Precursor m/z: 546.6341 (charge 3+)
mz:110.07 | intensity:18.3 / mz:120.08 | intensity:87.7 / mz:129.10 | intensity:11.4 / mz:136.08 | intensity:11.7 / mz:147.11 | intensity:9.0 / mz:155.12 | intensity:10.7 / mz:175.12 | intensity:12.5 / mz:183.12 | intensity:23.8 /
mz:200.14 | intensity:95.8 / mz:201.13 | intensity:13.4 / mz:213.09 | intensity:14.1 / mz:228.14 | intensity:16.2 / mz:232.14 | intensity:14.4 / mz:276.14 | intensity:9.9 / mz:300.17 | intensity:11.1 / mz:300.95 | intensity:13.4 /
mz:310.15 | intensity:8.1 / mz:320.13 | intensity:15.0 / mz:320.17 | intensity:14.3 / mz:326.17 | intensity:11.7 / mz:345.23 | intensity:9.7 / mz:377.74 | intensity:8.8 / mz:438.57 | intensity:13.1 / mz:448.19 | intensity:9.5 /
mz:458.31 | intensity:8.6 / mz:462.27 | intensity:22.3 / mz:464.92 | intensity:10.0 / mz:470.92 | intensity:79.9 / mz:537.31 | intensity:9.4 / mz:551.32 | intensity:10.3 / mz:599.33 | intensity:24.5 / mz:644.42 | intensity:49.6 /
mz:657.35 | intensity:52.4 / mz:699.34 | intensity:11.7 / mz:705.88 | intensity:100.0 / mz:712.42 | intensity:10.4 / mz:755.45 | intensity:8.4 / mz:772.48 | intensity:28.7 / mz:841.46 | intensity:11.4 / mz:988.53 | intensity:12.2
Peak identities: 705.88 -> y12++ | 200.14 -> a2 | 120.08 -> Imm-F | 470.92 -> y12+++ | 657.35 -> y11++ | 599.33 -> y5 | 183.12 -> int. SL-H2O | 462.27 -> y4 | 110.07 -> Imm-H | 228.14 -> b2 | 213.09 -> int. PD | 201.13 -> int. SL | 438.57 -> y11+++ | 175.12 -> y1 | 988.53 -> y8 | 699.34 -> int. PPDLFE | 326.17 -> int. PDL | 841.46 -> y7 | 300.17 -> y5++ | 712.42 -> y6 | 551.32 -> y9++ | 310.15 -> int. PPD
First choice: NLPPDLFEIHSLSR
Estimated confidence: 0.99
Formula: C74H116N20O22 | Calculated monoisotopic mass: 1636.8573 Da | Matched intensity: 72% | Backbone bonds with an ion: 9 of 13 | Precursor neutral mass: 1636.880 Da | Residues whose order the peaks leave open: N1-L2, P4-D5, S11-S13

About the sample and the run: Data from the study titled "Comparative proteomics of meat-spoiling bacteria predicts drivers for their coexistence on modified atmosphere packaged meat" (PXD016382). Sample conditions: material: bacterial cells; medium: meat simulation medium; time: exponential growth phase. Digestion was done with trypsin. Instrument: Q Exactive HF-X, HCD.